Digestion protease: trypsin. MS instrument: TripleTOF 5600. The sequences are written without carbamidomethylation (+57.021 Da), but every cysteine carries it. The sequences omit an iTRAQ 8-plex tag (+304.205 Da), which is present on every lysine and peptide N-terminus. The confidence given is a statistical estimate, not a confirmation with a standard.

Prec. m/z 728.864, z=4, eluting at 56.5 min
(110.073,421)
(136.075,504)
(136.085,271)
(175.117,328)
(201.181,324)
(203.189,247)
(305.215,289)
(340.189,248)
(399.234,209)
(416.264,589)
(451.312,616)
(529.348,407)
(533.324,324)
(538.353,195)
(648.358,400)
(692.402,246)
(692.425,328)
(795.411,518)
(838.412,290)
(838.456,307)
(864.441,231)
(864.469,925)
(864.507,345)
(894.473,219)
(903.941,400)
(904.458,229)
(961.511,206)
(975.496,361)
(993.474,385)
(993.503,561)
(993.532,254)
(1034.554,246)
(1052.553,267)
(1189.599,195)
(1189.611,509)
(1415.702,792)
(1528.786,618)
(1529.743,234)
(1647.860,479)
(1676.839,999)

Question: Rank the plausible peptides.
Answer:
  LDDFVASHPELFMIEGDYIQLR [99%]

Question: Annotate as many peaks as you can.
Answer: 110.073 imm. H | 136.075 imm. Y | 175.117 y1 | 399.234 y3-17 | 416.264 y3 | 529.348 y4 | 533.324 b2 | 648.358 b3 | 692.402 y5 | 795.411 b4 | 864.469 y7 | 894.473 b5 | 903.941 b13^2 | 975.496 y8-18 | 993.503 y8 | 1034.554 b7-18 | 1052.553 b7 | 1189.611 b8 | 1415.702 b10 | 1528.786 b11